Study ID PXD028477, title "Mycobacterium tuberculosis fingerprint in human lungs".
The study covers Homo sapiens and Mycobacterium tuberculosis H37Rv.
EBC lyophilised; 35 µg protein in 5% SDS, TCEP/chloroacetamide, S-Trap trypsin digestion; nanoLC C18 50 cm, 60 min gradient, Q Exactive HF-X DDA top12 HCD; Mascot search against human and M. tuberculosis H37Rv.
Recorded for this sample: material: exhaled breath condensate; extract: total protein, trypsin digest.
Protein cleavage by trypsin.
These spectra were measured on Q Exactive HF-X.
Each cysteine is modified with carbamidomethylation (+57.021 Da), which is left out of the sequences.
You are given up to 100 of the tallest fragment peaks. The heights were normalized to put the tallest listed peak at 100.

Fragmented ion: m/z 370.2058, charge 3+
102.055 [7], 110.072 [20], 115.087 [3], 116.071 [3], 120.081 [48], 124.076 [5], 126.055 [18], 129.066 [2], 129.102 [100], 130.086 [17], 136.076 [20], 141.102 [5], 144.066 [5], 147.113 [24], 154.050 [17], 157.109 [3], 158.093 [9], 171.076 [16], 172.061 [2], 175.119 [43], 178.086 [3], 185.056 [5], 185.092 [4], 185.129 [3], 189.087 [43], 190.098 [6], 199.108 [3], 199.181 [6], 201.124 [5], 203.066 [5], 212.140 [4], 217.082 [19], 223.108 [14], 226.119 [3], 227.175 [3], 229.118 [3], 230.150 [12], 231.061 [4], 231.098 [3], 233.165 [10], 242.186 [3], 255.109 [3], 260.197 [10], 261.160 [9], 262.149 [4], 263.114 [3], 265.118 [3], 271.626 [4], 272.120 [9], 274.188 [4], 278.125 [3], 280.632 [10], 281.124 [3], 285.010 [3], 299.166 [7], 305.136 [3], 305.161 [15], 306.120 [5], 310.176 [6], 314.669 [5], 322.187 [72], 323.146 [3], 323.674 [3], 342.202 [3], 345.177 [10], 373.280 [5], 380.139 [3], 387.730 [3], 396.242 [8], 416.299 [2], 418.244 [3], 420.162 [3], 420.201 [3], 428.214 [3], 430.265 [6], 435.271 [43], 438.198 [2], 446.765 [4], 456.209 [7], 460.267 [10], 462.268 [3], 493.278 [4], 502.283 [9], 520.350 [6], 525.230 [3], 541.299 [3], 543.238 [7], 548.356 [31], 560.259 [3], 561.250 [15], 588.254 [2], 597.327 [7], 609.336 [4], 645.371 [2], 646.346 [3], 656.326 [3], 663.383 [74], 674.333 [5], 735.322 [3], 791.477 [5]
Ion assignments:
m/z 102.055: immonium E
m/z 120.081: immonium F
m/z 157.109: y1-H2O
m/z 158.093: y1-NH3
m/z 175.119: y1
m/z 189.087: a2
m/z 199.181: int(LL-CO)
m/z 201.124: int(DL-CO)
m/z 212.140: int(TK-H2O)
m/z 217.082: b2
m/z 227.175: int(LL)
m/z 229.118: int(DL)
m/z 230.150: int(TK)
m/z 231.098: int(ET)
m/z 233.165: int(LF-CO)
m/z 261.160: int(LF)
m/z 272.120: b5-H2O++
m/z 305.161: y2-NH3
m/z 322.187: y2
m/z 342.202: int(DLL)
m/z 345.177: int(TKD)
m/z 387.730: y6-NH3++
m/z 396.242: y6++
m/z 418.244: y3-NH3
m/z 428.214: b4-H2O
m/z 435.271: y3
m/z 446.765: y7++
m/z 502.283: y8-H2O++
m/z 543.238: b5-H2O
m/z 548.356: y4
m/z 561.250: b5
m/z 645.371: y5-H2O
m/z 656.326: b6-H2O
m/z 663.383: y5
m/z 674.333: b6
m/z 791.477: y6
Top candidate: SETKDLLFR
P(correct): 0.99
Modified residues: none; Theoretical neutral mass: 1107.5924 Da; Precursor error: +2.8 ppm; Bonds covered: 7 of 8; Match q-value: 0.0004; Protein's organism: Homo sapiens